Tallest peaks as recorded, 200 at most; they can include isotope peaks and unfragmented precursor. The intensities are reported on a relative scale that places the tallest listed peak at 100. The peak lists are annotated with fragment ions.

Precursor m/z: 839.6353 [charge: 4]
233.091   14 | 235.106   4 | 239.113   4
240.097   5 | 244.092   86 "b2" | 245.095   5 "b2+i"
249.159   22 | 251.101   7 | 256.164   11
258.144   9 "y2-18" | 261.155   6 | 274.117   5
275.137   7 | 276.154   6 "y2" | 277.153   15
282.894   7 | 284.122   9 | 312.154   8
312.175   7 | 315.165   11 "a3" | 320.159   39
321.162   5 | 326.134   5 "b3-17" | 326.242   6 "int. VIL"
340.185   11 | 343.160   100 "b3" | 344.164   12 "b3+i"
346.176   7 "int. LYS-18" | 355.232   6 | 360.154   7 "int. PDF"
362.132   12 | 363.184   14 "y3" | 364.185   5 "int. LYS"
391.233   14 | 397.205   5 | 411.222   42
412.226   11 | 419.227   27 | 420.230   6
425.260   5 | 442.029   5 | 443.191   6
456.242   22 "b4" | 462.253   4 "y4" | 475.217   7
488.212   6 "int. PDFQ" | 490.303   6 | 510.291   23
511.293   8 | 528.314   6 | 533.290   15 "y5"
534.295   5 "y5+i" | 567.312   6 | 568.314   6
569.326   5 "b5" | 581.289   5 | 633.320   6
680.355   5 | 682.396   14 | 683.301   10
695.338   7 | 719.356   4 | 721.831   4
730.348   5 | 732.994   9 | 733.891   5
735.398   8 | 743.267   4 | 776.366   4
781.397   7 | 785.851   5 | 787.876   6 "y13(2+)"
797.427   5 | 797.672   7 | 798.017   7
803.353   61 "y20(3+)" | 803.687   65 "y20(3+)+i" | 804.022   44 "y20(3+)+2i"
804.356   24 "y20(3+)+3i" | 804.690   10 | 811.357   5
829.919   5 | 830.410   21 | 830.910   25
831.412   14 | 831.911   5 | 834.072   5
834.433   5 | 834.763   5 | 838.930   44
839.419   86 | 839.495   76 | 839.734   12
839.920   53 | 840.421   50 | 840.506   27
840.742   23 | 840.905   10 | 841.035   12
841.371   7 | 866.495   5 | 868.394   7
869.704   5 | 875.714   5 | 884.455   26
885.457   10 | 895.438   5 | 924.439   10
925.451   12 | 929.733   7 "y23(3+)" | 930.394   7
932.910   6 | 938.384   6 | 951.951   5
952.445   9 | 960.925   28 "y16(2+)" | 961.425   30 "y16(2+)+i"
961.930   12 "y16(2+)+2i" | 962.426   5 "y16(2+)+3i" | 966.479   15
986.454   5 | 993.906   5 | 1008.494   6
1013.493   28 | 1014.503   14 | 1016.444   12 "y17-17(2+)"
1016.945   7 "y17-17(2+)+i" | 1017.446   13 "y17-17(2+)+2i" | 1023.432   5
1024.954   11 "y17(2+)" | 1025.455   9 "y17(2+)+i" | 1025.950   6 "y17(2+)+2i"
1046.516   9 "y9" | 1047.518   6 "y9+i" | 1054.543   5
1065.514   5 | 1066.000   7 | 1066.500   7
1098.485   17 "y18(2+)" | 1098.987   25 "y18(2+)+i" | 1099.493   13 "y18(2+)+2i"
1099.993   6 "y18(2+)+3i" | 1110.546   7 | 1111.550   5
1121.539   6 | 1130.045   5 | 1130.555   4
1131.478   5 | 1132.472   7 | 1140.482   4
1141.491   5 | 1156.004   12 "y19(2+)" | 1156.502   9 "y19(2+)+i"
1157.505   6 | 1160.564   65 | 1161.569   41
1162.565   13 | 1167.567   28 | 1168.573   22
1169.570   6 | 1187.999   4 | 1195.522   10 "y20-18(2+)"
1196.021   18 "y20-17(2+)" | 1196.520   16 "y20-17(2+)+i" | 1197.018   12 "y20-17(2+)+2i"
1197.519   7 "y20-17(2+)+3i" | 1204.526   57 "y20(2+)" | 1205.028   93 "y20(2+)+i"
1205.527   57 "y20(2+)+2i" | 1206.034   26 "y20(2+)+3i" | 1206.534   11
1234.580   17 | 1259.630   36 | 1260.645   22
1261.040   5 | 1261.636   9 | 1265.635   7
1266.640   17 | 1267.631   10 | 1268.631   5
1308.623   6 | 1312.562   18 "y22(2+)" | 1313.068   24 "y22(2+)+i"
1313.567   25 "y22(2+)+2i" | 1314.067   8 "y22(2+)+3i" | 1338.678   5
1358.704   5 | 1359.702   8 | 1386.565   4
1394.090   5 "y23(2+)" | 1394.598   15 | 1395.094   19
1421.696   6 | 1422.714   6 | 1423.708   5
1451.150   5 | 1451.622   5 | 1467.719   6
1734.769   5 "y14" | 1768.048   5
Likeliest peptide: NEVILYSEPDFQGEC[Carbamidomethyl]HYIDRNQDAVSEK [high, 99%]
From protein: Uncharacterized LOC115578787 (LOC115578787, A0A671VS94)
Measured neutral mass: 3354.512 Da

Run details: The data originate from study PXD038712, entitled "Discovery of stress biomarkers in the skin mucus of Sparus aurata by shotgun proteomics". Biological source: Sparus aurata. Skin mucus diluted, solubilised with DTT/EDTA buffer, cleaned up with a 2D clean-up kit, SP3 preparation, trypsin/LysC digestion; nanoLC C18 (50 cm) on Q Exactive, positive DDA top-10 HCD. Sample details: material: skin mucus; treatment: hypoxia. The peptides come from proteins digested with trypsin. Note that the instrument was Q Exactive.